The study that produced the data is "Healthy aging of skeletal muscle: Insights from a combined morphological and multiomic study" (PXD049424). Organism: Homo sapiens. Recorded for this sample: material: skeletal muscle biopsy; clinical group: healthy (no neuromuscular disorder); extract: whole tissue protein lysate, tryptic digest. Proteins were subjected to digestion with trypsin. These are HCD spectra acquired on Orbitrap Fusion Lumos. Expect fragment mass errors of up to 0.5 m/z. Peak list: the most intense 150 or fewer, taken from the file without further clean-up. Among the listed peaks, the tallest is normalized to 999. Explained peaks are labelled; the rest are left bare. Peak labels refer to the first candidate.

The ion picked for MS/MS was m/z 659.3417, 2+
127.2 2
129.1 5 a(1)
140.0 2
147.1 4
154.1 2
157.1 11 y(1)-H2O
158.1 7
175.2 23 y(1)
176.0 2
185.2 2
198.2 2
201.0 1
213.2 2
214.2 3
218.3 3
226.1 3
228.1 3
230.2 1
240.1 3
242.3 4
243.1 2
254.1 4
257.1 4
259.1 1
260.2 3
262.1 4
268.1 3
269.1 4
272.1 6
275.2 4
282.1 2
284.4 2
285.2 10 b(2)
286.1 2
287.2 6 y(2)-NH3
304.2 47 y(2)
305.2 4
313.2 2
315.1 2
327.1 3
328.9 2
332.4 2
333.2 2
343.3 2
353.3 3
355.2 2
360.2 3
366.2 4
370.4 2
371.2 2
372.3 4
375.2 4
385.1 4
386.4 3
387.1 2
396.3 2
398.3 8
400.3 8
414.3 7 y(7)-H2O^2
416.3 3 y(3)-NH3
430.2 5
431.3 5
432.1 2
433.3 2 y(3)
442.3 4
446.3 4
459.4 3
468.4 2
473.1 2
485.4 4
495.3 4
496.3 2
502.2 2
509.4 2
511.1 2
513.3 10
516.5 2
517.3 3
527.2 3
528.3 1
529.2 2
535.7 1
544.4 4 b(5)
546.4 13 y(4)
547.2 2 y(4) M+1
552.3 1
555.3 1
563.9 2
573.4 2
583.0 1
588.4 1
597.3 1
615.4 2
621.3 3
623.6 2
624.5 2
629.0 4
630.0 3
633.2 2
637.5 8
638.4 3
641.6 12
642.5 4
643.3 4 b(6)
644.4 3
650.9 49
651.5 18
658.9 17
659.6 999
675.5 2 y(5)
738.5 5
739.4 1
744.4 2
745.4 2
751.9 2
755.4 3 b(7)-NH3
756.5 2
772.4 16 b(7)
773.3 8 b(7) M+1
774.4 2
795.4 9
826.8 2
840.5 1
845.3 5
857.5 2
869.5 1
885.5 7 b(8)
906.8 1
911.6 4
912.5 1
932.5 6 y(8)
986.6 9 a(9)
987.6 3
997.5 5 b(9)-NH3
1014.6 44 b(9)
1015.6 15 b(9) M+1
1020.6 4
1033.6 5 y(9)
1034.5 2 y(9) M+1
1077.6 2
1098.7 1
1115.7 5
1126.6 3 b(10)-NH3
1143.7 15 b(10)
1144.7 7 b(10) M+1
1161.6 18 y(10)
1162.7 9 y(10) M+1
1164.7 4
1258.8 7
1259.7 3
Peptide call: RQTSAVELEER
P(correct): 99%
Molecular formula: C53H92N18O21; Calculated monoisotopic mass: 1316.6684 Da; Precursor error: +0.3 ppm; Bond coverage: 9 of 10; From protein: Myomesin-3 (MYOM3, Q5VTT5); Position in protein: 87-97; Species: Homo sapiens; Neutral mass: 1316.669 Da; Stretches of unproven order: S4-A5